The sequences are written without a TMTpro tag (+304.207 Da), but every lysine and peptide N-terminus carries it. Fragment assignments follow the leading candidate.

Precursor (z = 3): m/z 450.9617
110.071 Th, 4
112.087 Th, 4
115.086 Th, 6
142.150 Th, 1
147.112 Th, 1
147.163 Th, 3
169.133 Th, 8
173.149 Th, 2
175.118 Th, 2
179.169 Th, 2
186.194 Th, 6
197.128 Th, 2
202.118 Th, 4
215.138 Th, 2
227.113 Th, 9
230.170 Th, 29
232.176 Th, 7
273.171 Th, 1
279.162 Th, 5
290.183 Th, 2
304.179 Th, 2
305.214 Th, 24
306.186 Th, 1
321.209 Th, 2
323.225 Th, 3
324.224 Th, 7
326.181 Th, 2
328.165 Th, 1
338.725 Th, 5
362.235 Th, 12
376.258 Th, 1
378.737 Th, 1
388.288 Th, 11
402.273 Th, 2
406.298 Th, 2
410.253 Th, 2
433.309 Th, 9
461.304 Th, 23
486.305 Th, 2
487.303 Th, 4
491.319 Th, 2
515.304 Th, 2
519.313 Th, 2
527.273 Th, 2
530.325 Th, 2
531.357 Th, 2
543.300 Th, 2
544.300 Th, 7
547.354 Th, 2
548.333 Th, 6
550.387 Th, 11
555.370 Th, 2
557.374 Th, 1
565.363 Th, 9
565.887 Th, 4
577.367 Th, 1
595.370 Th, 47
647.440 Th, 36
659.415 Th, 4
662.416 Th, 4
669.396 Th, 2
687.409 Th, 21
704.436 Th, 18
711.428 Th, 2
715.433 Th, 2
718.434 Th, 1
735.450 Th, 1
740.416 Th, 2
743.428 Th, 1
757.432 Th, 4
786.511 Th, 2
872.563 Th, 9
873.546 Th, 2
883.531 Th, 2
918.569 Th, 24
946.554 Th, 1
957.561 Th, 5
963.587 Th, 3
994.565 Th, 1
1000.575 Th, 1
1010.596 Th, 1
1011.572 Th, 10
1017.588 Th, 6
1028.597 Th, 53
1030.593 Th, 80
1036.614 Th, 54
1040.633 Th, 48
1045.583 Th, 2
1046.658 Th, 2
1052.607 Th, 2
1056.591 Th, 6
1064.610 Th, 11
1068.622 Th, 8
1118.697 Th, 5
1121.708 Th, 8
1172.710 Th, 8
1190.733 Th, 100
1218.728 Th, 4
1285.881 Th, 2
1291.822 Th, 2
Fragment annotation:
| m/z | ion |
|---|---|
| 550.387 | y2 |
| 647.440 | y3 |
| 324.224 | y3^2+ |
| 402.273 | y4^2+ |
| 362.235 | b1 |
| 461.304 | b2 |
| 548.333 | b3 |
| 704.436 | b4 |
| 786.511 | y4-NH3 |
| 872.563 | y5-H2O |
| 873.546 | y5-NH3 |
| 530.325 | b3-H2O |
| 687.409 | b4-NH3 |
| 883.531 | b6-NH3 |
| 433.309 | a2 |
| 112.087 | immonium R-NH3 |
| 305.214 | whole tag |
Candidates, best first:
#1 GVSRPVK | 0.95
Mods: only the fixed ones; Molecular formula: C48[13C]14H109N13[15N]4O15; Bond coverage: 5 of 6; Protein: phosphopyruvate hydratase (Eno1, B0QZL1); Precursor neutral mass: 1349.863 Da

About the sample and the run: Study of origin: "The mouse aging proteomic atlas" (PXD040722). The biological source of the sample is Mus musculus. Sample conditions: strain: C57BL/6J; genotype: wild type; mixed in run: ages 6, 15, 24 and 30 months. The proteins had been digested by trypsin. Acquisition was done on Orbitrap Fusion Lumos.